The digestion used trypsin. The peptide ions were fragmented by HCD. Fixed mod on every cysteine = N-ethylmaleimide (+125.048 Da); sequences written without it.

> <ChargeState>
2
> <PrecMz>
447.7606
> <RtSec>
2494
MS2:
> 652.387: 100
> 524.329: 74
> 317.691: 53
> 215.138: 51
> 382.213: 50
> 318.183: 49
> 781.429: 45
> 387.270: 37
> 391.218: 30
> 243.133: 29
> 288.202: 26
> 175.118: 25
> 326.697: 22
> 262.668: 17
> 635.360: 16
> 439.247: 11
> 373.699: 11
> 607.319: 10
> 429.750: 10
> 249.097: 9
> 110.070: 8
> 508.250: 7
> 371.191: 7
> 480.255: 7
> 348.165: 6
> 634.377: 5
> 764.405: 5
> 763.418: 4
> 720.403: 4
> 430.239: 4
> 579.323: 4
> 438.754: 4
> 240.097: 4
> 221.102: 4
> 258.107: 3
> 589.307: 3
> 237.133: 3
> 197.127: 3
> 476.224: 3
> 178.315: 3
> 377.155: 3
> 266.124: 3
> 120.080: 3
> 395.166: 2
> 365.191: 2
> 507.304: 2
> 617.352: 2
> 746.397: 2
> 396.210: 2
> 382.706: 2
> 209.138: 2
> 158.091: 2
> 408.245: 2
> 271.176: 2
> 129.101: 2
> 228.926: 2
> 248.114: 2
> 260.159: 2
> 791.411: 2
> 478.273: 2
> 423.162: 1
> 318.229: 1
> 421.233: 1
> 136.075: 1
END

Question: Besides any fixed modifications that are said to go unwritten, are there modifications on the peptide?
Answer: No modification to report.

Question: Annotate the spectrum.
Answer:
175.118  y1
288.202  y2
387.270  y3
524.329  y4
262.668  y4++
652.387  y5
326.697  y5++
781.429  y6
391.218  y6++
243.133  b2
371.191  b3
508.250  b4
607.319  b5
720.403  b6
158.091  y1-NH3
271.176  y2-NH3
507.304  y4-NH3
635.360  y5-NH3
318.183  y5-NH3++
763.418  y6-H2O
764.405  y6-NH3
382.213  y6-H2O++
382.706  y6-NH3++
589.307  b5-H2O
215.138  a2
480.255  a4
579.323  a5
438.754  precursor-H2O++
439.247  precursor-NH3++
209.138  internal HV-CO
237.133  internal HV
240.097  internal EQ-H2O
258.107  internal EQ
266.124  internal QH
365.191  internal QHV
377.155  internal EQH-H2O
395.166  internal EQH
478.273  internal QHVL
110.070  immonium H

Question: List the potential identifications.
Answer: {"LEQHVLR": 0.99}

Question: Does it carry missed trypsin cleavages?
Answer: No site was missed.

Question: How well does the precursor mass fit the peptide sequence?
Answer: That is an error of -1.8 ppm, since the calculated m/z is 447.7614.